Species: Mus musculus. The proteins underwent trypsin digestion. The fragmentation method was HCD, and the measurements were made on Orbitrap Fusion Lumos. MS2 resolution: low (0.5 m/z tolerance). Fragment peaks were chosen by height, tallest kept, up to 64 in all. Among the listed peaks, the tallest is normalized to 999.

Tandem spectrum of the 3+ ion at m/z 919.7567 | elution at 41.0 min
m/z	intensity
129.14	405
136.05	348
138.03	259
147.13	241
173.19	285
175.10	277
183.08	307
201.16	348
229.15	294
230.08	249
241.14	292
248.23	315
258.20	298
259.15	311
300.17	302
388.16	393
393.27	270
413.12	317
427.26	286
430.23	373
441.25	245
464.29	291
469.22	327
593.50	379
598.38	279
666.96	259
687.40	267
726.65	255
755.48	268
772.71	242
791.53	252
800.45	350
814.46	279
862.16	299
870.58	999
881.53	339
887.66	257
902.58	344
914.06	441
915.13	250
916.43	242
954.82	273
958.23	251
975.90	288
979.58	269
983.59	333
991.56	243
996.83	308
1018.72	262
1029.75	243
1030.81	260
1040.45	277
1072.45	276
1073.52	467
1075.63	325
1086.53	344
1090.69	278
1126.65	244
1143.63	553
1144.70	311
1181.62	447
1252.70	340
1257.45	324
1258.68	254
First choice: EEEVEALLAGQEDSNGCINYEAFVK - confident, 99%
Modifications: none | Molecular formula: C118H181N29O45S | Precursor mass error: -0.2 ppm | Explained intensity: 41% | Observed mass: 2756.248 Da
Fragment annotation: 129.14 is y1-H2O; 136.05 is immonium Y; 147.13 is y1; 229.15 is y2-NH3; 241.14 is b2-H2O; 259.15 is b2; 388.16 is b3; 393.27 is y3; 464.29 is y4; 469.22 is b4-H2O; 593.50 is y5; 598.38 is b5-H2O; 687.40 is b6; 800.45 is b7; 870.58 is y7; 887.66 is y16 2+; 914.06 is p-H2O 3+; 979.58 is y18 2+; 983.59 is y8; 1086.53 is y9; 1126.65 is y10-NH3; 1143.63 is y10; 1144.70 is y10 13C